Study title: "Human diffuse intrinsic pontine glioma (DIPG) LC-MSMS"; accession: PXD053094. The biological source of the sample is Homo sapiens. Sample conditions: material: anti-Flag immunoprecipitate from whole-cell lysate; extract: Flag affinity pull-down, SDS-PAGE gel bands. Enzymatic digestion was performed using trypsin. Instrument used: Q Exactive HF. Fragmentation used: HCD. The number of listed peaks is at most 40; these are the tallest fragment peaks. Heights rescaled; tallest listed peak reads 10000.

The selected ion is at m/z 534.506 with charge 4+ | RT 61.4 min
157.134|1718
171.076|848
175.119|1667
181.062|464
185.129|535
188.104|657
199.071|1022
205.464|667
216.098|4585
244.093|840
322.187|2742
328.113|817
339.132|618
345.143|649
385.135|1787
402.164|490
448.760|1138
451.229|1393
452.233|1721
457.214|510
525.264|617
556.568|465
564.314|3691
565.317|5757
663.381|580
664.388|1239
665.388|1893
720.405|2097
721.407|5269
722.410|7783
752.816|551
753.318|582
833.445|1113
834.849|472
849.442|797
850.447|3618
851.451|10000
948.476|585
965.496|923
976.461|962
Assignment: AIIGLYNYAHEM[Oxidation]THGASDR
Reliability: 60%
Measured neutral mass: 2133.995 Da
Annotation: y1 (175.119) | y13²⁺ (752.816) | y14³⁺ (556.568) | b2 (185.129) | y4-NH3²⁺ (216.098) | a2 (157.134) | y13²⁺ isotope (753.318)